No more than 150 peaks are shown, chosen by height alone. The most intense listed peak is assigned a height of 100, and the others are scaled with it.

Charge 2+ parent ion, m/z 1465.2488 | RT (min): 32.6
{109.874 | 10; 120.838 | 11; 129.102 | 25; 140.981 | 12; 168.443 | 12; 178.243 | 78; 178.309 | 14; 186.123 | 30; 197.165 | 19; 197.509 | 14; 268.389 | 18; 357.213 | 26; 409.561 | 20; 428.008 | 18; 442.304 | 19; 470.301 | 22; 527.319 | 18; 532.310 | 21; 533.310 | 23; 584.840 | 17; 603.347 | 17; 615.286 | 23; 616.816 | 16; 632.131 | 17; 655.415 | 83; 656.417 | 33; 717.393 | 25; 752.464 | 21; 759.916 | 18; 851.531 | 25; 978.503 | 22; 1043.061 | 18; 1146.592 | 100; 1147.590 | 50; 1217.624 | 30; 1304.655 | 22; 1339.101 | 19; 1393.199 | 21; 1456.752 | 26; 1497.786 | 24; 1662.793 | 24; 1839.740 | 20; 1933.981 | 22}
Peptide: KVELGKPVAESETEGASAPANFNASNAIK
Match probability: 0.99
Formula: C126H205N35O45
Theoretical neutral mass: 2928.4829 Da
Error: +0.1 ppm
Matched intensity: 64%
Backbone bonds with an ion: 15 of 28
Residues whose order the peaks leave open: K1-E3, A9-E12, T13-E14, G15-A16, P19-A20, N21-F22, S25-K29
Peak labels: y5 = 532.310, y6 = 603.347, y7 = 717.393, y9 = 978.503, y11 = 1146.592, y12 = 1217.624, y13 = 1304.655, y17 = 1662.793, b3 = 357.213, b4 = 470.301, b5 = 527.319, b6 = 655.415, b7 = 752.464, b8 = 851.531, b14 = 1497.786, y1-18 = 129.102, b20-18 = 1933.981, a4 = 442.304, precursor-17(2+) = 1456.752, internal GK = 186.123, internal PANFNA = 615.286, b6+i = 656.417, y11+i = 1147.590

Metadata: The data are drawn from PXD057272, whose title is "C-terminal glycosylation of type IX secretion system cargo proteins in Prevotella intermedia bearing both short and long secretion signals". Derived from Prevotella intermedia ATCC 25611 = DSM 20706. Sample conditions: strain: ATCC 25611; medium: brain-heart infusion and tryptic soy broth with hemin, vitamin K and cysteine; time: 24 h growth. Protease used: trypsin. Acquisition instrument: Orbitrap Fusion Lumos.